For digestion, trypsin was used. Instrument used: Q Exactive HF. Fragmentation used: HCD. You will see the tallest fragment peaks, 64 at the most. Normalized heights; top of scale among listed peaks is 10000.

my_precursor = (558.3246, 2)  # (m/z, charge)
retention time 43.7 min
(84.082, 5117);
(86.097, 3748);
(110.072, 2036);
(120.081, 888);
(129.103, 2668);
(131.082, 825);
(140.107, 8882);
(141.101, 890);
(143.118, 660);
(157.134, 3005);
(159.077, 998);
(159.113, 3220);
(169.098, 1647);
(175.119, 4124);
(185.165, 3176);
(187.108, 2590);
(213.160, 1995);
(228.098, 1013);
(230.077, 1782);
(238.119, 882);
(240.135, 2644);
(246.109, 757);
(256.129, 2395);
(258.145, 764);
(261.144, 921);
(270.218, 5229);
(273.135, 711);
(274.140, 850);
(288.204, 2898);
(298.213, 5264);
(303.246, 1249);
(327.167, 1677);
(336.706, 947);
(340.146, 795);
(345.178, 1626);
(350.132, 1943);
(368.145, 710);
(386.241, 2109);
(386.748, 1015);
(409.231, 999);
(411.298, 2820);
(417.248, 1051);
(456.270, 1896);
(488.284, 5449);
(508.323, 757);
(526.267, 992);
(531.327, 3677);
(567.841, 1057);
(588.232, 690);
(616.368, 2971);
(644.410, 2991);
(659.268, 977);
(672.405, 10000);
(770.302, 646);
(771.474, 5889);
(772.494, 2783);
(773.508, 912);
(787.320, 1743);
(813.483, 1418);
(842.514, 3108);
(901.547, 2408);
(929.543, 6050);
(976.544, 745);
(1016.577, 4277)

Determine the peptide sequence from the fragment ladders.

The neutral mass of the precursor (m/z 558.3246, 2+) is 1114.635 Da.

y series, read from the C-terminus, beginning at water plus a proton (19.018):
y1 175.119: +156.101 = R
y2 288.204: +113.085 = L/I
y3 417.248: +129.044 = E
y4 488.284: +71.036 = A
y(n) 672.405: +184.121 = a gap that fits A + L/I (order open)
y(n) 771.474: +99.069 = V
y(n) 842.514: +71.040 = A
y(n) 929.543: +87.029 = S
y(n) 1016.577: +87.034 = S
Gap between the last y ion and the whole peptide (MH+): 99.06 = V

b ladder, starting at 1.007 for a proton, read from the N-terminus:
b2 187.108: +186.101 = a gap that fits S + V (order open)
b3 274.140: +87.032 = S
b4 345.178: +71.038 = A

So far the sequence reads VSSAV[gap 184.121]AELR, with masses in place of the unread parts. I and L are not distinguished.

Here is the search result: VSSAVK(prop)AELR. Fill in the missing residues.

184.121: K(prop), 184.121 by calculation
Its calculated mass is 1114.635 Da, and the precursor gives 1114.635.

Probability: 0.90
Peak labels:
- y5, 672.405
- y8, 929.543
- y6, 771.474
- y4, 488.284
- y9, 1016.577
- y1, 175.119
- Imm-L/I, 86.097
- a2, 159.113
- y7, 842.514
- y2, 288.204
- internal SAV-H2O, 240.135
- b2, 187.108
- b3-H2O, 256.129
- y6 2+, 386.241
- y8-H2O 2+, 456.270
- b4-H2O, 327.167
- b2-H2O, 169.098
- b4, 345.178
- y3, 417.248
- internal SSA-H2O, 228.098
- internal SA, 159.077
- y5 2+, 336.706
- b3, 274.140
- internal SA-CO, 131.082
- internal SAV, 258.145
- internal SSA, 246.109